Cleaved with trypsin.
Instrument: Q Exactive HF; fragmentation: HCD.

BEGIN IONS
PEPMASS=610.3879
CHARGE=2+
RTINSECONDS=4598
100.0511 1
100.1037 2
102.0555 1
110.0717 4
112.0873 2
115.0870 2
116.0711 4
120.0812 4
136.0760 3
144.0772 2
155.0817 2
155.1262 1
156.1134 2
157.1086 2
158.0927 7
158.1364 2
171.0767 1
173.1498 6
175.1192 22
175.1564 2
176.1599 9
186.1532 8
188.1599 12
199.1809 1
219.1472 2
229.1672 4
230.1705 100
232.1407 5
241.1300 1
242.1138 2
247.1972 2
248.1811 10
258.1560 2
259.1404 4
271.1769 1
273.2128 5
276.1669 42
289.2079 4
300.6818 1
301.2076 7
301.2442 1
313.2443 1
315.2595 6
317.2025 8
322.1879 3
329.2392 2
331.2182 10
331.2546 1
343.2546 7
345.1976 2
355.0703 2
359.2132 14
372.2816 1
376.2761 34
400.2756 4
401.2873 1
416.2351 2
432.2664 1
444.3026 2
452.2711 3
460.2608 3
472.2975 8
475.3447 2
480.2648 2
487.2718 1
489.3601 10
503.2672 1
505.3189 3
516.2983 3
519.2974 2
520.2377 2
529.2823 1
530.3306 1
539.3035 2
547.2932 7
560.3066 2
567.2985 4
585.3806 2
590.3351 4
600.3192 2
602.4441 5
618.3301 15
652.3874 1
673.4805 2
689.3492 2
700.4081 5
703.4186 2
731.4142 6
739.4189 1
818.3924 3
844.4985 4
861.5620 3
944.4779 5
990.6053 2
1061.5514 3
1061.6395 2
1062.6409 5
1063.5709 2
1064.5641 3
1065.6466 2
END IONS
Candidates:
1. [TMT6plex]-ETSAILK[TMT6plex] - confident, 99%
Mods: a TMT 6/10/11-plex tag on the N-terminus and a TMT 6/10/11-plex tag on K7
Elemental formula: C49[13C]8H100N10[15N]2O16
Monoisotopic mass: 1218.7589 Da
Error: +1.9 ppm
Intensity explained: 42%
Residues the ladder does not order: none
Interpreted peaks: 102.0555 Imm-E, 230.1705 cleaved tag, 331.2182 a1, 359.2132 b1, 376.2761 y1, 432.2664 a2, 460.2608 b2, 489.3601 y2, 519.2974 a3, 529.2823 b3-H2O, 547.2932 b3, 590.3351 a4, 600.3192 b4-H2O, 602.4441 y3, 618.3301 b4, 673.4805 y4, 703.4186 a5, 731.4142 b5, 844.4985 b6, 861.5620 y6